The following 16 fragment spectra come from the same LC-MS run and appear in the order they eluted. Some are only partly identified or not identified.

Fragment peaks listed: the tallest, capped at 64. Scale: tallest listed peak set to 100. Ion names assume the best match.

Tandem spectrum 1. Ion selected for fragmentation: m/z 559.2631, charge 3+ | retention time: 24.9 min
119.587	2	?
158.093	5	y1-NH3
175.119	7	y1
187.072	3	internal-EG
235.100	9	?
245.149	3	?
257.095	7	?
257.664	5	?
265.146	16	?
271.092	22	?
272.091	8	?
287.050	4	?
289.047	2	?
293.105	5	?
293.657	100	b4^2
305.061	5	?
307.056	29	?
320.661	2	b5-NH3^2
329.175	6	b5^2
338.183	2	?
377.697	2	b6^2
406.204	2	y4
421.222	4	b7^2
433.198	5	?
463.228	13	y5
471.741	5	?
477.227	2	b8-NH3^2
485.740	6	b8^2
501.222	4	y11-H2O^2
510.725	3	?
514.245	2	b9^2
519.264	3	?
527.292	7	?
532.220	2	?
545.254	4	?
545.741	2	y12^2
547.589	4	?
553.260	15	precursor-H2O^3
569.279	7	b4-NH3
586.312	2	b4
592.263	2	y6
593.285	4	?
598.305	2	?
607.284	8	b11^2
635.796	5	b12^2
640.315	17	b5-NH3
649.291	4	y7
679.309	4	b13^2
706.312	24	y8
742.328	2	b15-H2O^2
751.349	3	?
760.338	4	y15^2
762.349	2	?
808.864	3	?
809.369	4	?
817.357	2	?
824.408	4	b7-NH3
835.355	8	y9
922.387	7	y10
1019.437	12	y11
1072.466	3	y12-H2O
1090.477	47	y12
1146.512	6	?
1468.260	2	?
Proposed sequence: RRTD(cam)APSEGGEGSGSR
How sure: fair
Alternative assignments: none

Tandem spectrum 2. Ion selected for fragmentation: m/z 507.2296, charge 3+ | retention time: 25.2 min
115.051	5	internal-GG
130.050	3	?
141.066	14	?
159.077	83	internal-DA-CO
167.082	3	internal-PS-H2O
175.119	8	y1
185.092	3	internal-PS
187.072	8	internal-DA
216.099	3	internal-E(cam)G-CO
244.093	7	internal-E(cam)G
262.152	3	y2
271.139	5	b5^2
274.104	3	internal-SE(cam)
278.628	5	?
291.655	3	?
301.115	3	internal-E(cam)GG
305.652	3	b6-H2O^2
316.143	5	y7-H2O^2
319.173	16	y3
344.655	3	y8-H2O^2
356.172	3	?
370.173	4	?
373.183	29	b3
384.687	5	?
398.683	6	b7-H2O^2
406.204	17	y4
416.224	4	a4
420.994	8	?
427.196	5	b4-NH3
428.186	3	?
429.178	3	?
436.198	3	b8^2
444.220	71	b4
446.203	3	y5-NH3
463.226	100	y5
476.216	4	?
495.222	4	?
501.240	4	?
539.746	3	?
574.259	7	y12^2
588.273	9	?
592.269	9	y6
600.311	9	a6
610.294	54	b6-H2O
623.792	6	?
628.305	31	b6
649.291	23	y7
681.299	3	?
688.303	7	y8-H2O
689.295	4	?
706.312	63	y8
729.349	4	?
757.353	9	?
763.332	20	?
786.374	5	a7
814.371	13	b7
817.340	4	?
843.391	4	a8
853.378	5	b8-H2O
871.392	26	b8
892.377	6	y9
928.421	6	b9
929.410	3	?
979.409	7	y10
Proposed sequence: RTDAPSE(cam)GGEGSGSR
How sure: tentative
Alternative assignments: RTDAPSEGGE(cam)GSGSR [speculative]
The fragments leave the site open.

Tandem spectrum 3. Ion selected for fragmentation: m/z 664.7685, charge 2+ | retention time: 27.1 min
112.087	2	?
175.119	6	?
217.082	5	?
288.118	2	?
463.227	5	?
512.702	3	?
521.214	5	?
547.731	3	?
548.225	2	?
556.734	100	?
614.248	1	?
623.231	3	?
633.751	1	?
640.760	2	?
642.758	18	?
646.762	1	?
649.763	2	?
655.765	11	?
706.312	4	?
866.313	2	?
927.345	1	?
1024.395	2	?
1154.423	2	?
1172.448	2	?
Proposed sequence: unknown

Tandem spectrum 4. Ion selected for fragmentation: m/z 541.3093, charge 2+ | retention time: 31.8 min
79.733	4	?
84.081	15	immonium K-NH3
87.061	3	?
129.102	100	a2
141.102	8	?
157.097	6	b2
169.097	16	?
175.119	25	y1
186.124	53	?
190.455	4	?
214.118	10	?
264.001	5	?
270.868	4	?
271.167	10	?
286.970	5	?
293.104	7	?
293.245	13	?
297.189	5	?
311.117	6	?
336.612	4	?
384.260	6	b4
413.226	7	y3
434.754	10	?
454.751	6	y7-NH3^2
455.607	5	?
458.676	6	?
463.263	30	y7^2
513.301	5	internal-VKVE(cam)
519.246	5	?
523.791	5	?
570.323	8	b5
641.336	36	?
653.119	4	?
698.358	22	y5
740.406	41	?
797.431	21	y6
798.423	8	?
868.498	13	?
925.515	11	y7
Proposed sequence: GVKVE(cam)VTHR
How sure: tentative
Alternative assignments: GVK(cam)VEVTHR [speculative]
The fragments leave the site open.

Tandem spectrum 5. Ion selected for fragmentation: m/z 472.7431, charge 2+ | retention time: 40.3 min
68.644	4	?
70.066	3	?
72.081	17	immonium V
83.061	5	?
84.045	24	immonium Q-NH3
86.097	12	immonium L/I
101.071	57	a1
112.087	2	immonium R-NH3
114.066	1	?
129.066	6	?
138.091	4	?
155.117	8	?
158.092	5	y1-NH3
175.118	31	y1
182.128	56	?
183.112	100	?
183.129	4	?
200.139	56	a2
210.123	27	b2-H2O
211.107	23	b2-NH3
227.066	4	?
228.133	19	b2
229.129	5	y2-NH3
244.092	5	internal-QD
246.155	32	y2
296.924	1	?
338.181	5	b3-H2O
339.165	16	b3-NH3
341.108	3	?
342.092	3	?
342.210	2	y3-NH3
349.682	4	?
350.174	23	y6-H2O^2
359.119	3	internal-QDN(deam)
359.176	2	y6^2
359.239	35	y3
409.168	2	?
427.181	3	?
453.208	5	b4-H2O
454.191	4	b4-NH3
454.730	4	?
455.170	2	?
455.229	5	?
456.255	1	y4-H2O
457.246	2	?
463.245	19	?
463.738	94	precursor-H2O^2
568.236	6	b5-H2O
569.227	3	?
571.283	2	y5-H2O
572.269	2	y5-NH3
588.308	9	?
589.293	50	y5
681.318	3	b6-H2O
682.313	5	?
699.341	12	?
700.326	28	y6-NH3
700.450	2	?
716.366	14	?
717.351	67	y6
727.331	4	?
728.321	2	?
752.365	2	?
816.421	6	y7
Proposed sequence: QVQDN(deam)LAR
How sure: firm
Alternative assignments: none

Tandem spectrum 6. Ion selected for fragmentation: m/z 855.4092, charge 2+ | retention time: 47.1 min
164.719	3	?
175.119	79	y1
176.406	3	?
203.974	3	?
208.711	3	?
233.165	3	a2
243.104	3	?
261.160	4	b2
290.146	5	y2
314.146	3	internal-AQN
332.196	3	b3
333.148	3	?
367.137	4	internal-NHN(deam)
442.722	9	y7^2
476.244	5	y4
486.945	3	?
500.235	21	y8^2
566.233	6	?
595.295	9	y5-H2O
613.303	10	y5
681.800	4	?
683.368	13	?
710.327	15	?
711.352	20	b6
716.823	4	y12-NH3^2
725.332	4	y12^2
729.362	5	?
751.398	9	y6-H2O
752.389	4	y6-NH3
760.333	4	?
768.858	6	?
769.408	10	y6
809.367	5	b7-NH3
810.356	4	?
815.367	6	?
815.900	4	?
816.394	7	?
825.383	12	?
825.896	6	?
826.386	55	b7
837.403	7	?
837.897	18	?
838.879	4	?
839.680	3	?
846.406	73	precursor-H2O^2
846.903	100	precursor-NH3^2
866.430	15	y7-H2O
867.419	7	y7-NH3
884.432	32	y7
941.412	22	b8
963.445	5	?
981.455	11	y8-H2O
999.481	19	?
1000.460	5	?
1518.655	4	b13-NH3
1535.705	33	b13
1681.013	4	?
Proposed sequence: LFAQNHN(deam)DRHSVDR
How sure: firm
Alternative assignments: none

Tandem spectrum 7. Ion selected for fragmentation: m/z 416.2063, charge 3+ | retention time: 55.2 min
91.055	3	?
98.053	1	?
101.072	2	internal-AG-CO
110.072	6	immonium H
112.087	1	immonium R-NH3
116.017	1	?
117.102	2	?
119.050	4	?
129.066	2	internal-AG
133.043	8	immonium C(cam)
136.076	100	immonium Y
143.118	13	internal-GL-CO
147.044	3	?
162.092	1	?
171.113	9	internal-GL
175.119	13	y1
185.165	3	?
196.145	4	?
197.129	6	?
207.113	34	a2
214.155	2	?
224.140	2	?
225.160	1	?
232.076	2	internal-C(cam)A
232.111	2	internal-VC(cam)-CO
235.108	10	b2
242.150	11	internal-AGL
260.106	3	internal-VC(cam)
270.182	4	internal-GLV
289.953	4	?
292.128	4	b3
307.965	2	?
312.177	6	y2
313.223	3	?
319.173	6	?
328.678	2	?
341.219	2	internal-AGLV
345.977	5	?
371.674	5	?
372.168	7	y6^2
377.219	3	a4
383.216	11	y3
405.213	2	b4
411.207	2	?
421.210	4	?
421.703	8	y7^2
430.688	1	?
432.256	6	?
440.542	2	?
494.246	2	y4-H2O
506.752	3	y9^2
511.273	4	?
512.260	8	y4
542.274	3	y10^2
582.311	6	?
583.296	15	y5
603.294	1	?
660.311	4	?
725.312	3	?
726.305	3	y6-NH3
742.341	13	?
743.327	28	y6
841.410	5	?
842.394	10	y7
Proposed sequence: YAGLVC(cam)AQ(deam)AHR
How sure: good
Alternative assignments: none

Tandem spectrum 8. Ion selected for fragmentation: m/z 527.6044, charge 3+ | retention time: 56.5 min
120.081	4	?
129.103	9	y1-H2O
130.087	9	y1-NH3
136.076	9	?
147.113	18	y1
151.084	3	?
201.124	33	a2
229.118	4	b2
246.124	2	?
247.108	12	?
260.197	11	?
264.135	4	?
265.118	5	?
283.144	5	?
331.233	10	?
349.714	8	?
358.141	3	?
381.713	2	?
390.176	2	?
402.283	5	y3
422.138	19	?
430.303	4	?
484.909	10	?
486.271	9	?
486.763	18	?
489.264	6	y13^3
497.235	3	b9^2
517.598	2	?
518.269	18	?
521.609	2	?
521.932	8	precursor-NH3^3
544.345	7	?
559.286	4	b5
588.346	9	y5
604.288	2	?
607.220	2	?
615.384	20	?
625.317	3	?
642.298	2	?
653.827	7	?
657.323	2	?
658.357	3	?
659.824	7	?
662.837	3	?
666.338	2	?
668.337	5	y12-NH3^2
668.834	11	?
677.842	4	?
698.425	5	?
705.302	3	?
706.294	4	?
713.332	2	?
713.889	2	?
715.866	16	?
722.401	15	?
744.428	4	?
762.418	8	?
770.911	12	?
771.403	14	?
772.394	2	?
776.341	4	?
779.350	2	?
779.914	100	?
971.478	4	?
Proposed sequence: DISSRPLSDADRVK with a sodium ion in place of a proton (+21.982 Da); the site is not settled
How sure: tentative
Alternative assignments: none

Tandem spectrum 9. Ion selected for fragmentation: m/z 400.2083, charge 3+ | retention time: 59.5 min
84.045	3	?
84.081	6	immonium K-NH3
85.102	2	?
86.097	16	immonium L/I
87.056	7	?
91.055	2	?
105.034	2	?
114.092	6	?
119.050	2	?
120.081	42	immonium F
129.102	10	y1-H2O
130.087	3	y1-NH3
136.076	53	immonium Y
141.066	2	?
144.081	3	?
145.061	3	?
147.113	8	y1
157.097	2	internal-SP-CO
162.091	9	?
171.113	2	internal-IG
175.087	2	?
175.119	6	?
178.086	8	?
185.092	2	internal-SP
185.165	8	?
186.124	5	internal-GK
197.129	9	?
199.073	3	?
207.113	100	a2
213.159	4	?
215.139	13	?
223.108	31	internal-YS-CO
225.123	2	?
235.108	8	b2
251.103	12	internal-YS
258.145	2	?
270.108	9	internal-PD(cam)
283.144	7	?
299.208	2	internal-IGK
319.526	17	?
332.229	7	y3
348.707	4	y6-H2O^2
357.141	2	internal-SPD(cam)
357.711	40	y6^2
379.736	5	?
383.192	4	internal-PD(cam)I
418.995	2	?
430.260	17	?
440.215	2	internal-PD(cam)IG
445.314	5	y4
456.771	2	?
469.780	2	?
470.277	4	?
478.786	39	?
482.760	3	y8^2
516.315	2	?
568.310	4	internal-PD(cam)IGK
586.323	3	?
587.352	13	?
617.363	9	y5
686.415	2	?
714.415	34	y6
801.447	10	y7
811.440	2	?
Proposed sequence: SFYSPD(cam)IGKK
How sure: fair
Alternative assignments: none

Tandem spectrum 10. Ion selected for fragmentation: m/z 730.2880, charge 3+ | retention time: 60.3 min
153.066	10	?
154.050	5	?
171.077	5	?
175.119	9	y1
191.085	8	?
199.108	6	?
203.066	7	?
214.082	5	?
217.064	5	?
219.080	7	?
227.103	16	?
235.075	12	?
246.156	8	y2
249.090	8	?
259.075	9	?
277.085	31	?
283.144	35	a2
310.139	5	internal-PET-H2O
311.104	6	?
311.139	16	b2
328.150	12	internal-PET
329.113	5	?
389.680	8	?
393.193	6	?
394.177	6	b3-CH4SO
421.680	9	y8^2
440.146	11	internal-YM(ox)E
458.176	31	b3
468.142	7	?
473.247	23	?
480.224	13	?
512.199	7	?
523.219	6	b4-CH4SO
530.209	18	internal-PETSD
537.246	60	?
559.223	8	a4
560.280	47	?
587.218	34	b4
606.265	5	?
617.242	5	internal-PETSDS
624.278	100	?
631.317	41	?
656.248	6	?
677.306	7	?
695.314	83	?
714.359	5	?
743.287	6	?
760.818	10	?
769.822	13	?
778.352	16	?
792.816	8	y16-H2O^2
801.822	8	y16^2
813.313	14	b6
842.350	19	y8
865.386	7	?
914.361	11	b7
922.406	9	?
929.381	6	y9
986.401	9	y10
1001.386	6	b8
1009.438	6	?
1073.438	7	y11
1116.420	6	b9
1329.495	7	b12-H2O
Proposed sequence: FYM(ox)EPETSDSGSM(diox)ASGSMAR
How sure: tentative
Alternative assignments: FYM(ox)EPETSDSGSMASGSM(diox)AR [tentative]
The fragments leave the site open.

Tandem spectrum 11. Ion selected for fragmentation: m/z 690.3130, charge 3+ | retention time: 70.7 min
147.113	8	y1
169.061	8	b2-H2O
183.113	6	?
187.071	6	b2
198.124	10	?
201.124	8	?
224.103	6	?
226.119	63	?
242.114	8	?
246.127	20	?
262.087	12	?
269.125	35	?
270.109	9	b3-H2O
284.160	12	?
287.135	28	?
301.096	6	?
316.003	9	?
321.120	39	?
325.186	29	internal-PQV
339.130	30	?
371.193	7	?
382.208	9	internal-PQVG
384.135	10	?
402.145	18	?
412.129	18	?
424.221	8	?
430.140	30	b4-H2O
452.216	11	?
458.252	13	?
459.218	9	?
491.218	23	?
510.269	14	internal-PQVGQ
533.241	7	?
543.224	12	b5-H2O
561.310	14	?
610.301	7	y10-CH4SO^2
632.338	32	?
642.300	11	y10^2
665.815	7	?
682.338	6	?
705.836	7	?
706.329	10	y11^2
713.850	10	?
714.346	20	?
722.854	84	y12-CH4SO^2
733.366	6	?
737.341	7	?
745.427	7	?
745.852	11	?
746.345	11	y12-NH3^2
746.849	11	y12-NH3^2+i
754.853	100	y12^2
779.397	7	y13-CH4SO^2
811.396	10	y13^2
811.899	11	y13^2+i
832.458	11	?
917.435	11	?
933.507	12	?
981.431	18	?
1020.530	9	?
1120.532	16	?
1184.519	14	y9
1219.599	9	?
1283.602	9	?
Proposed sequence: EGTC(cam)LPQVGQWNM(diox)M(ox)NKK
How sure: speculative
Alternative assignments: EGTC(cam)LPQVGQW(diox)NM(ox)MNKK [speculative]; EGTC(cam)LPQVGQW(diox)NMM(ox)NKK [speculative]
The fragments leave the site open.

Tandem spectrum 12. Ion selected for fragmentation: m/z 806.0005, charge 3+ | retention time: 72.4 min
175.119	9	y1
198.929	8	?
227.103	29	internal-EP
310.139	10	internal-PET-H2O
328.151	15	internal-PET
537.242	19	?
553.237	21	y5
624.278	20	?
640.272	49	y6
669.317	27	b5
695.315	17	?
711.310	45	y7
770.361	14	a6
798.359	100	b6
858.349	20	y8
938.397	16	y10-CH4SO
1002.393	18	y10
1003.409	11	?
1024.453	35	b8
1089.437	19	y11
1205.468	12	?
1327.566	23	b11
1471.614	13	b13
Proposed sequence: ARFYMEPETSDSGSM(ox)ASGSM(diox)AR
How sure: fair
Alternative assignments: none

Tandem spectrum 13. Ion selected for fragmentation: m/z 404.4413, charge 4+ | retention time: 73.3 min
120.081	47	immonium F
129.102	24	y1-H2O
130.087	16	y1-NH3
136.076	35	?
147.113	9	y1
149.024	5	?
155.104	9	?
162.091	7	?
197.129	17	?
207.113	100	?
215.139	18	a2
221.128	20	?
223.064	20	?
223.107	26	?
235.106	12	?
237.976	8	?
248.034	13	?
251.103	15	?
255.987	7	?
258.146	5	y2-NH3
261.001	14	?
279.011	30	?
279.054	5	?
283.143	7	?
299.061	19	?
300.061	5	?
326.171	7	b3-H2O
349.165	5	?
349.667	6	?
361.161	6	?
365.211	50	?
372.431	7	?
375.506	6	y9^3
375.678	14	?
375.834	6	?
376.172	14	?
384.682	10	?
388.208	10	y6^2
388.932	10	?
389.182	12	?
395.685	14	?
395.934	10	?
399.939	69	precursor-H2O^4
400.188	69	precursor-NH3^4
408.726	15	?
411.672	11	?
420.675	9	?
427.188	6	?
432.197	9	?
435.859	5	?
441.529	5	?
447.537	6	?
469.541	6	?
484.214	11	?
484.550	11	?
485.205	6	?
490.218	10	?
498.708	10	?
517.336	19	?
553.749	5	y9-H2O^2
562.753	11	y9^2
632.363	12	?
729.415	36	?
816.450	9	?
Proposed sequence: ELTFPVDERNTQK with a calcium ion in place of two protons (+37.947 Da); the site is not settled
How sure: speculative
Alternative assignments: none

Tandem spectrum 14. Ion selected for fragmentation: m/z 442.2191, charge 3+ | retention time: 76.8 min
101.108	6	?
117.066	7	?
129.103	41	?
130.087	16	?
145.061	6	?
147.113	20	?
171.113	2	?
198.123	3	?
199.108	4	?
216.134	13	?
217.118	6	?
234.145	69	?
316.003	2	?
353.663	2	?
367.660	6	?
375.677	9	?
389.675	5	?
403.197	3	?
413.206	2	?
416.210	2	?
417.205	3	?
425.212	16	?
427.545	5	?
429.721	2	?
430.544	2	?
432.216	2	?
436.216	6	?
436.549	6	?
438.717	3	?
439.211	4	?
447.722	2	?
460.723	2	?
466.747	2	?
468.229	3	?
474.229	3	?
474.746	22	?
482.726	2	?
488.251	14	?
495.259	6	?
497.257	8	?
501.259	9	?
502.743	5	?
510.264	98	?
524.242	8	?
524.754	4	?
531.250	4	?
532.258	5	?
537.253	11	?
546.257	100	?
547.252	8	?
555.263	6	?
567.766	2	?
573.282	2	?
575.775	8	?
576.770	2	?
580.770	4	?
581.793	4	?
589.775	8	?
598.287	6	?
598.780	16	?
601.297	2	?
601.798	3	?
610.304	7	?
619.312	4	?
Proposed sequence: none found

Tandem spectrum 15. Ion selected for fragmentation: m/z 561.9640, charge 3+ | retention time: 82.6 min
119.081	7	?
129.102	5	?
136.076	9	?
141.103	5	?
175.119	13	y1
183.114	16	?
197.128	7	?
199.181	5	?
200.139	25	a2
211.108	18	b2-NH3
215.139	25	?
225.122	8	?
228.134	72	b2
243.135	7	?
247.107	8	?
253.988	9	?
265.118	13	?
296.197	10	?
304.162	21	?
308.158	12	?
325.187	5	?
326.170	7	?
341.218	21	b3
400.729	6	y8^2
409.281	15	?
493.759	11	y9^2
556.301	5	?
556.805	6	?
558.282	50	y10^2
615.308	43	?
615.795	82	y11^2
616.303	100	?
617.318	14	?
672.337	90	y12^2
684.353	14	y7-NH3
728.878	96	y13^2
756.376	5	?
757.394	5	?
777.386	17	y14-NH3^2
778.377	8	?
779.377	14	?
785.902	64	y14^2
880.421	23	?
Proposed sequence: INLLDEE(cam)VGAGGQRR
How sure: fair
Alternative assignments: INLLDE(cam)EVGAGGQRR [speculative]
The fragments leave the site open.

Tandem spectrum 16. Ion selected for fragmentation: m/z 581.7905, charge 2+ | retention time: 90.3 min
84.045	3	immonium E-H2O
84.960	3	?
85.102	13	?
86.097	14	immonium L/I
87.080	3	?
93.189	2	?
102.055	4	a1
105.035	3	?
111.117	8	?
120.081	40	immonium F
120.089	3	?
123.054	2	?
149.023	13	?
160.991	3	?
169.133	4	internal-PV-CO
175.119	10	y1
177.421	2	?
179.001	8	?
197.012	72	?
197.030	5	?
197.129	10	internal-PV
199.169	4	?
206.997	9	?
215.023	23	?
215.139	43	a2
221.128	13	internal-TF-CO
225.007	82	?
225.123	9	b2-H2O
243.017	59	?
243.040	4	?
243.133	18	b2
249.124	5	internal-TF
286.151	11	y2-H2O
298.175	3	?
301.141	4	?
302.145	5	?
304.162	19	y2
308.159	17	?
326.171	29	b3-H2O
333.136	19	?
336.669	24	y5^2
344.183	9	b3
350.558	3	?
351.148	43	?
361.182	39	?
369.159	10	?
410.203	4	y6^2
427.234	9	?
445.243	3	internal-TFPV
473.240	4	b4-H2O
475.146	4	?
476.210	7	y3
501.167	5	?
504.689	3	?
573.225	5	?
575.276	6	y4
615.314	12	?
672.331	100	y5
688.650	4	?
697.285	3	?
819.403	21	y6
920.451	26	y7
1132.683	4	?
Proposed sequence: ELTFPVD(cam)ER
How sure: fair
Alternative assignments: ELTFPVDE(cam)R [speculative]
The fragments leave the site open.

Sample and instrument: Taxonomy: Arabidopsis thaliana. Sample conditions: extract: in-gel trypsin digest. The enzyme used for digestion was trypsin. Instrument: Q Exactive.